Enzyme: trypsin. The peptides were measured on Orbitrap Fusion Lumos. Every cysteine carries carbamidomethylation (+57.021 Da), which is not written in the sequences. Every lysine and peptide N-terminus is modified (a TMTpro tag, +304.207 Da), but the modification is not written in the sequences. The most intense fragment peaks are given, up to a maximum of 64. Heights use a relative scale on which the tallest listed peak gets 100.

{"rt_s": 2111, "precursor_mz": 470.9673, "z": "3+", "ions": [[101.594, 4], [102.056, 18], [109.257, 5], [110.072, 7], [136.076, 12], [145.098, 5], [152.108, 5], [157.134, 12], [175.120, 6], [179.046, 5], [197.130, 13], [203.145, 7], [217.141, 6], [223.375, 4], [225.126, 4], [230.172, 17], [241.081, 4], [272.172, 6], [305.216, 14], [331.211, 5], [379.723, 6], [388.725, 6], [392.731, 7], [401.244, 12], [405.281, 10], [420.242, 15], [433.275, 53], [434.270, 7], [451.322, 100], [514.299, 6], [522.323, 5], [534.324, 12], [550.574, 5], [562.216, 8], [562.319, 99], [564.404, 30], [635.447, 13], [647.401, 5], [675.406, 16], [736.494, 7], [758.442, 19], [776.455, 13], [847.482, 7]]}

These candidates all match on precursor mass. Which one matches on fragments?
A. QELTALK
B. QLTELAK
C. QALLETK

(A)

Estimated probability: 0.99
Marked peaks: 102.056 [Imm-E] | 305.216 [whole tag] | 405.281 [a1] | 433.275 [b1] | 451.322 [y1] | 534.324 [a2] | 562.319 [b2] | 564.404 [y2] | 635.447 [y3] | 647.401 [a3] | 675.406 [b3] | 736.494 [y4] | 758.442 [b4-18] | 776.455 [b4] | 847.482 [b5]